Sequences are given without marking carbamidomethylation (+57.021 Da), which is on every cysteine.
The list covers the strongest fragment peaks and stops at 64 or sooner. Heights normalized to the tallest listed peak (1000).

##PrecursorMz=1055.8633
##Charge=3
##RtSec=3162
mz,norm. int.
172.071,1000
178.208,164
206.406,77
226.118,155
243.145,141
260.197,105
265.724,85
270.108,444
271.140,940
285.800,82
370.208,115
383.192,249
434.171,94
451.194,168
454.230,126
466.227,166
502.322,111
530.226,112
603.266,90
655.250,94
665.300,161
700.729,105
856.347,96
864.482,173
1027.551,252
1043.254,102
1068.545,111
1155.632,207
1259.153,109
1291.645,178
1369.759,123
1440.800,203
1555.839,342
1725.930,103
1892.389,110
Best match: GNVVTNPGDLM(+15.99)YYGIDATIKYSFQELIK
P(correct): 90%
Modified residues: oxidation on M11
Elemental formula: C144H221N33O45S
Theoretical neutral mass: 3164.5740 Da
Precursor error: -1.9 ppm
Protein's organism: Flavobacterium johnsoniae
Precursor neutral mass: 3164.568 Da
Annotated peaks: b2 (172.071) | a3 (243.145) | y2 (260.197) | int. PGD (270.108) | b3 (271.140) | b4 (370.208) | int. PGDL (383.192) | b5-17 (454.230) | y4 (502.322) | int. PGDLM(+15.99) (530.226) | y7 (864.482) | y8 (1027.551) | y9 (1155.632) | y11 (1369.759) | y12 (1440.800) | y13 (1555.839) | y15 (1725.930)

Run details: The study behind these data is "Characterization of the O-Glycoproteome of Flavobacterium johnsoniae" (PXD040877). Material from Flavobacterium johnsoniae UW101 was analysed. Sample conditions: strain: UW101; extract: SDS-PAGE gel bands, trypsin digest. The enzyme used for digestion was trypsin. The experiment used Orbitrap Fusion Lumos as its mass spectrometer.